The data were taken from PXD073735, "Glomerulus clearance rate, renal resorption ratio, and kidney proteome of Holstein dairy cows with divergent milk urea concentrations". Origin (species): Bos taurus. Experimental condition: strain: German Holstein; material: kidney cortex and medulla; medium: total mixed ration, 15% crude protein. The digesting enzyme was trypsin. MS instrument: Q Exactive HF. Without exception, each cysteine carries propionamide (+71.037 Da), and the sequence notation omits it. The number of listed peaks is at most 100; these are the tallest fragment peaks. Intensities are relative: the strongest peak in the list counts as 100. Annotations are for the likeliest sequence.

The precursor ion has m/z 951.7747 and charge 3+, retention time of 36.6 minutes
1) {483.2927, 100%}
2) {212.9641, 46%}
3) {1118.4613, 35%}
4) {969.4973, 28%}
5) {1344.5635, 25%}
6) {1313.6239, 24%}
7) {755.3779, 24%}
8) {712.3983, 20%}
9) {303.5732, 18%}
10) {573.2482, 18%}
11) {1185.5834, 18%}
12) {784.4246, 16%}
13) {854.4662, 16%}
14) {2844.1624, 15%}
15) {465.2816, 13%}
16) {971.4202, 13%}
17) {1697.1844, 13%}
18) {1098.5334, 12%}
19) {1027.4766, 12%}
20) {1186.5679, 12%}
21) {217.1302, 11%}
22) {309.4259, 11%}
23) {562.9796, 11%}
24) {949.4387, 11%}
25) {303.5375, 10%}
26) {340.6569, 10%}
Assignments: [(483.2927, "y5"), (712.3983, "y7 +TQ"), (854.4662, "y9 +AA"), (969.4973, "y10 +D"), (1098.5334, "y11 +E"), (1185.5834, "y12 +S"), (1313.6239, "y14 +GA"), (755.3779, "y16^2 +PV"), (573.2482, "b5"), (1118.4613, "b10"), (1344.5635, "b12 +PE"), (971.4202, "b9-18")]
Suggested sequence: DKAEEPM(ox)ATEPEPVGASEDAATQPPAAK
Estimated probability: 90%
Molecular formula: C119H189N31O48S; Calculated mass: 2852.3022 Da; Precursor mass error: +0.0 ppm; Share of listed intensity explained: 62%; Cleavages seen: 10 of 27; Organism: Bos taurus; Neutral mass: 2852.302 Da